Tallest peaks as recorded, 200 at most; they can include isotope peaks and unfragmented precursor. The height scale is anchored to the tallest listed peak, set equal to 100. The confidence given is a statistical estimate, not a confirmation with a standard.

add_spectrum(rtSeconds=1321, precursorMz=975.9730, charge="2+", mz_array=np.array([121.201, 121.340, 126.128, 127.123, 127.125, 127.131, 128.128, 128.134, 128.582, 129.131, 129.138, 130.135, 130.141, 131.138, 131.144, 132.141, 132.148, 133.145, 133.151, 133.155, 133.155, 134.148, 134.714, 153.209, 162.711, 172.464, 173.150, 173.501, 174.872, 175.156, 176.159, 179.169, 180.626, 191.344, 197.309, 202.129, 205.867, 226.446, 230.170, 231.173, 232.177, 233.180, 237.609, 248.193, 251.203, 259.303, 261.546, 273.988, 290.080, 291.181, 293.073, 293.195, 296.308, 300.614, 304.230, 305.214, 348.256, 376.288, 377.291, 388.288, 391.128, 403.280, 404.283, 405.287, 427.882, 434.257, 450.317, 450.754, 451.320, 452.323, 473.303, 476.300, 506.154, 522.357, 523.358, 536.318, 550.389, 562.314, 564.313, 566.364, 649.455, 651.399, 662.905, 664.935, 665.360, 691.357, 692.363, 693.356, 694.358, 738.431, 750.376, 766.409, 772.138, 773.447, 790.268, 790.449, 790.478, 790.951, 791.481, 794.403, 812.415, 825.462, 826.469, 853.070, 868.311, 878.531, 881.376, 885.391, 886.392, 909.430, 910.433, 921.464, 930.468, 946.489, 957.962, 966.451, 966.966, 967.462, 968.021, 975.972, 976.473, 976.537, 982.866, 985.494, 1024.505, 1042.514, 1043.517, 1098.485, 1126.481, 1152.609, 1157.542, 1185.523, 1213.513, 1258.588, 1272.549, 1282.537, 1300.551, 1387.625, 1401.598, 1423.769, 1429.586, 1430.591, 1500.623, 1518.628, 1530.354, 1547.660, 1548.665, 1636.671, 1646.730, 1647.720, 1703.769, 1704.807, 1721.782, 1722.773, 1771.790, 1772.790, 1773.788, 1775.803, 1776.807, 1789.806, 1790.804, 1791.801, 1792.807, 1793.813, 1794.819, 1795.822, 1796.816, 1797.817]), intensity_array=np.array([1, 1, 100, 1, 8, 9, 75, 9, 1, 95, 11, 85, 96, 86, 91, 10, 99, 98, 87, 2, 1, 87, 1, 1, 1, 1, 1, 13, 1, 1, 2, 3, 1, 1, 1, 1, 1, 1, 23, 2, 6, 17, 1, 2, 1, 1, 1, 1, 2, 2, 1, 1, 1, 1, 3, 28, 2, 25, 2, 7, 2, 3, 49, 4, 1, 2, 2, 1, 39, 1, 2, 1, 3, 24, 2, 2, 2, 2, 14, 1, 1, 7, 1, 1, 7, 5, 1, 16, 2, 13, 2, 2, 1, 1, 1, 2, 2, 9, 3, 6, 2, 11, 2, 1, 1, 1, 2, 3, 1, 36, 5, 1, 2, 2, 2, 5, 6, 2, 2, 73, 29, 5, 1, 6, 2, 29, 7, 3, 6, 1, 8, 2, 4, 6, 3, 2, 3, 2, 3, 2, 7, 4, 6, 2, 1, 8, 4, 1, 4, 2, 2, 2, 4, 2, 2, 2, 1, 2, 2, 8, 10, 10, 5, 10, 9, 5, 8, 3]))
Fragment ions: reporter ion 126.128, reporter ion 132.148, reporter ion 133.145, reporter ion 130.141, reporter ion 129.131, reporter ion 131.144, reporter ion 133.151, reporter ion 134.148, reporter ion 131.138, reporter ion 130.135, reporter ion 128.128, parent++ 975.972, b1+ 404.283, y1+ 451.320, b5+ 909.430, parent++ isotope 976.473, y7+ 1042.514, intact tag 305.214, a1+ 376.288, y2+ 522.357, b3+ 693.356, b2+ 564.313, y4+ 738.431, y5+ 825.462, reporter ion 129.138, reporter ion 132.141, reporter ion 127.131, reporter ion 128.134, y8+ 1157.542, reporter ion 127.125, y11+ 1547.660, y3+ 651.399, b10+ 1429.586, a3+ 665.360, y7+ isotope 1043.517, y9+ 1258.588, parent-H2O++ 966.966, y6+ 985.494, b4+ 794.403, b7+ 1126.481, b11+ 1500.623, b6+ 966.451, b5+ isotope 910.433, b8+ 1213.513, y11+ isotope 1548.665, b1+ isotope 405.287, b10+ isotope 1430.591, a7+ 1098.485, a10+ 1401.598, int. C(+57.02)ETD 506.154, b9+ 1300.551, a9+ 1272.549, a4+ 766.409, y2+ isotope 523.358, y7-H2O+ 1024.505, y5+ isotope 826.469, a2+ 536.318, int. C(+57.02)E 290.080, parent-H2O++ isotope 967.462, b9-H2O+ 1282.537, reporter ion 133.155, b3+ isotope 694.358, y10+ 1387.625, a1+ isotope 377.291, int. C(+57.02)ET 391.128, a8+ 1185.523, y1+ isotope 452.323, reporter ion 133.155, reporter ion 127.123
Putative peptide: (+304.21)-VC(+57.02)ETDGC(+57.02)SSEAK(+304.21)
Match probability: 99%
PTMs: a TMTpro tag on the N-terminus, carbamidomethylation on C2, carbamidomethylation on C7 and a TMTpro tag on K12
Precursor mass error: -0.3 ppm
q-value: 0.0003
Residues the ladder does not order: none

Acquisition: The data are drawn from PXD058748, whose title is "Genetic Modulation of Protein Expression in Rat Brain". Sampled organism(s): Rattus norvegicus. Experimental condition: material: whole brain. Protein digestion was performed with trypsin. The fragmentation method was HCD, and the measurements were made on Orbitrap Fusion.